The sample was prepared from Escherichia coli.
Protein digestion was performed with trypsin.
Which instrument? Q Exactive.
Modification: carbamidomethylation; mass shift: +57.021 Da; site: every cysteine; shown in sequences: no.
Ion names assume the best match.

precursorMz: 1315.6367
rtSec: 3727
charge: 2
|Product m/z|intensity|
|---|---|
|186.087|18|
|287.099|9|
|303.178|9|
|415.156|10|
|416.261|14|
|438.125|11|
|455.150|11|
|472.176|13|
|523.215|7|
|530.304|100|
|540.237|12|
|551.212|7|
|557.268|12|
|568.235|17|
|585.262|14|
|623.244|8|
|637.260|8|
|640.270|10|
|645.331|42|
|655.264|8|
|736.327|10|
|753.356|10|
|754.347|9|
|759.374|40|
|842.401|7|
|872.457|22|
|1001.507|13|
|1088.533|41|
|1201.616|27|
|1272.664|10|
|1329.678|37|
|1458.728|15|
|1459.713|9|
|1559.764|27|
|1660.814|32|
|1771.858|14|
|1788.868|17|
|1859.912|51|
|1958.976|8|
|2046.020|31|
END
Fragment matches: y(2) at 303.178; y(3) at 416.261; y(4) at 530.304; y(5) at 645.331; y(6) at 759.374; y(7) at 872.457; y(8) at 1001.507; y(9) at 1088.533; y(10) at 1201.616; y(11) at 1272.664; y(12) at 1329.678; y(13) at 1458.728; y(14) at 1559.764; y(15) at 1660.814; y(16) at 1788.868; y(17) at 1859.912; y(18) at 1958.976; y(19) at 2046.020; b(2) at 186.087; b(4) at 415.156; b(5) at 472.176; b(6) at 585.262; b(9) at 842.401; y(16)-NH3 at 1771.858; b(5)-NH3 at 455.150; b(6)-NH3 at 568.235; b(7)-NH3 at 655.264; b(8)-H2O at 753.356; a(6) at 557.268; int. NDG at 287.099
Sequence: NANDGISVAQTTEGALSEINN(+0.98)NLQR
Certainty: probable, 85%
Also possible: NANDGISVAQTTEGALSEINNN(+0.98)LQR [unlikely, 10%]
These differ only in where the modification sits.
Mods: deamidation on N21
Molecular formula: C106H176N34O44
Monoisotopic mass: 2629.2580 Da
Matched intensity: 88%
Bond coverage: 21 of 24
Protein: Flagellin (fliC, P04949)
Species: Escherichia coli
Observed mass: 2629.259 Da
Residues the ladder does not order: N1-A2, N3-D4, Q24-R25